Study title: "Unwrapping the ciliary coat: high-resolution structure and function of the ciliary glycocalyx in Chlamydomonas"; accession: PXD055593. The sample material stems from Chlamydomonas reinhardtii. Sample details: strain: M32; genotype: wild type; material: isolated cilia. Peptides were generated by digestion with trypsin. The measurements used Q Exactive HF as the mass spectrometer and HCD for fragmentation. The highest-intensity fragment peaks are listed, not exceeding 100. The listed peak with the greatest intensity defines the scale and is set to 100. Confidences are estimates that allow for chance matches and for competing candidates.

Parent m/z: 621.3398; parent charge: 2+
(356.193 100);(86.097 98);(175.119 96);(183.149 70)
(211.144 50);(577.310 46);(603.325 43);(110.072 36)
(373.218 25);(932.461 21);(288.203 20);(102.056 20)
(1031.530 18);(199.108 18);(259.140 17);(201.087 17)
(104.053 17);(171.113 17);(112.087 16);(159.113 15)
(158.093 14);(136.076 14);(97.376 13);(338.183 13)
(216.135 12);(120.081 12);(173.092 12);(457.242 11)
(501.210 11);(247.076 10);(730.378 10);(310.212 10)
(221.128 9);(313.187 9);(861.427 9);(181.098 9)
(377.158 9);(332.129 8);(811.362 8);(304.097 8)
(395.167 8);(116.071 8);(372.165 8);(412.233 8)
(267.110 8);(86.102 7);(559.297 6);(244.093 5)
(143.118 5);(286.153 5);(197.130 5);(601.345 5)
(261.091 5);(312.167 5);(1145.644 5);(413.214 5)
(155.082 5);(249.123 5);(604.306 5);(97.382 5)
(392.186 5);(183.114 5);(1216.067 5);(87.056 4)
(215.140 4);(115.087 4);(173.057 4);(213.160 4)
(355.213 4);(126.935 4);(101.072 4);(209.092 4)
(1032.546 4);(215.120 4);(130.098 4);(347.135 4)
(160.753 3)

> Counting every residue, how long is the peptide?
It has 11 residues.

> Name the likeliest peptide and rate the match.
PLVAMEINAQR [very strong]

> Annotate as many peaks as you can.
86.097 is immonium L/I, 87.056 is immonium N, 101.072 is immonium Q, 102.056 is immonium E, 104.053 is immonium M, 112.087 is immonium R-NH3, 158.093 is y1-NH3, 175.119 is y1, 183.149 is a2, 211.144 is b2, 286.153 is y2-NH3, 310.212 is b3, 332.129 is internal AME, 601.345 is y5, 730.378 is y6, 861.427 is y7, 932.461 is y8, 1031.530 is y9

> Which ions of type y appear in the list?
y1, y5, y6, y7, y8 and y9.

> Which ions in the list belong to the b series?
b2 and b3.

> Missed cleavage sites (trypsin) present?
None.